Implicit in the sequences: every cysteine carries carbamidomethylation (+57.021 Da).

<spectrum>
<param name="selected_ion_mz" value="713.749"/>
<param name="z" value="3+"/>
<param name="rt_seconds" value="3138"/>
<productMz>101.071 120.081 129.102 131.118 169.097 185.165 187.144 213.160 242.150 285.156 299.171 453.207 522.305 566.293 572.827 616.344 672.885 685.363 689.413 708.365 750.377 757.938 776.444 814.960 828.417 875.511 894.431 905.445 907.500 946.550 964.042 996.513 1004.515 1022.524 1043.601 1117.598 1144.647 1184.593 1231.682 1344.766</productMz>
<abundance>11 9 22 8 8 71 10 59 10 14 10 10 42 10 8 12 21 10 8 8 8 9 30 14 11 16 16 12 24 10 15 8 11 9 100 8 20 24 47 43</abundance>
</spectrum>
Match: LVIGQNGILSTPAVSCIIRK
Confidence: confident, 99%
Monoisotopic mass: 2138.2245 Da
Share of listed intensity explained: 77%
Backbone bonds with an ion: 12 of 19
Taxon: Homo sapiens
Order not shown by the fragments: L1-V2, G4-Q5, G7-I8, C16-K20
Assignments:
mz,ion
1043.601,y9+
185.165,a2+
213.160,b2+
1231.682,y11+
1344.766,y12+
522.305,y9++
776.444,y6+
907.500,y17++
129.102,y1-H2O+
672.885,y12++
1144.647,y10+
875.511,y7+
964.042,y18++
285.156,int NGI
814.960,y15++
616.344,y11++
101.071,imm(Q)
946.550,y8+
299.171,int IGQ
757.938,y14++
572.827,y10++
689.413,y5+
169.097,int PA

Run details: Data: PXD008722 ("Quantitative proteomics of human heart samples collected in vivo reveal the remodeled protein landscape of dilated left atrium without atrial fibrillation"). Species sampled: Homo sapiens. Recorded for this sample: material: right atrium biopsy; clinical group: mitral valve regurgitation; fraction: 8. Cleaved with trypsin. These are HCD spectra acquired on Q Exactive.